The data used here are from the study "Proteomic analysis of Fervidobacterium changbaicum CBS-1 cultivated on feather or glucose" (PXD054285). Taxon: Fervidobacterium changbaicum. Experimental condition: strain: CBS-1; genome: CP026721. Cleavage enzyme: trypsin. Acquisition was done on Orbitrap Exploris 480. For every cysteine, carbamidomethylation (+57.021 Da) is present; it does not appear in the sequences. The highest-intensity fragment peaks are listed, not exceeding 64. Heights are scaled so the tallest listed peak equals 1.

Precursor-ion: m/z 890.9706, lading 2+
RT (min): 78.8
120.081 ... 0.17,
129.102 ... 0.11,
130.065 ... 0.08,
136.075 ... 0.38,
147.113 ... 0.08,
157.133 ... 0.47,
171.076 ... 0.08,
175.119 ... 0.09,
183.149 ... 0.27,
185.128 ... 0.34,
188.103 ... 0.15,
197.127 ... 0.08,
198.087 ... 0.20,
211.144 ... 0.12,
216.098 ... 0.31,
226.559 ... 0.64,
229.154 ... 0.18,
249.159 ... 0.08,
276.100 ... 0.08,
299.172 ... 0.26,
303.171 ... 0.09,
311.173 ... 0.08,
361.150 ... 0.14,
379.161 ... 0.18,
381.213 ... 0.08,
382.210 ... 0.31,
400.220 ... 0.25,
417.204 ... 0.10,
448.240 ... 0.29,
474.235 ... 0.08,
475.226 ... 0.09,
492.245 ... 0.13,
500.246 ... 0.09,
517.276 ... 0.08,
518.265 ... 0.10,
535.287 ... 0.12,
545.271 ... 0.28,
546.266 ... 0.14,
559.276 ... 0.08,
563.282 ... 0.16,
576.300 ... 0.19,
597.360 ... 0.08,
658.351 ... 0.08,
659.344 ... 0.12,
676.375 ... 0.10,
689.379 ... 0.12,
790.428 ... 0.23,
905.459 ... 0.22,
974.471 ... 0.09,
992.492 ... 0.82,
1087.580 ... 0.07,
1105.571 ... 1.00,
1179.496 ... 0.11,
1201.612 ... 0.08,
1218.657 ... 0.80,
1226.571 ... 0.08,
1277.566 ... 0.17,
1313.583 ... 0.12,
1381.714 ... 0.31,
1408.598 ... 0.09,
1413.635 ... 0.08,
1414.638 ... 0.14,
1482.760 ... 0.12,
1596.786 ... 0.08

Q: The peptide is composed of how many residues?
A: 16 amino acid residues.

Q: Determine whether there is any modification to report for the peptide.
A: No reportable modification.

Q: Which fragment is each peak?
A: 147.113 = y1, 448.240 = y4, 576.300 = y5, 689.379 = y6, 790.428 = y7, 905.459 = y8, 992.492 = y9, 1105.571 = y10, 1218.657 = y11, 1381.714 = y12, 1482.760 = y13, 1596.786 = y14, 185.128 = b2, 299.172 = b3, 400.220 = b4, 563.282 = b5, 676.375 = b6, 129.102 = y1-H2O, 559.276 = y5-NH3, 1087.580 = y10-H2O, 1201.612 = y11-NH3, 382.210 = b4-H2O, 545.271 = b5-H2O, 546.266 = b5-NH3, 658.351 = b6-H2O, 659.344 = b6-NH3, 974.471 = b9-NH3, 157.133 = a2, 535.287 = a5, 188.103 = internal NT-CO, 198.087 = internal NT-H2O, 216.098 = internal NT, 361.150 = internal NTY-H2O, 379.161 = internal NTY, 492.245 = internal INTY, 136.075 = Y immonium

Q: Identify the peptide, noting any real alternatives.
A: AINTYILSDTLQTAEK, 99%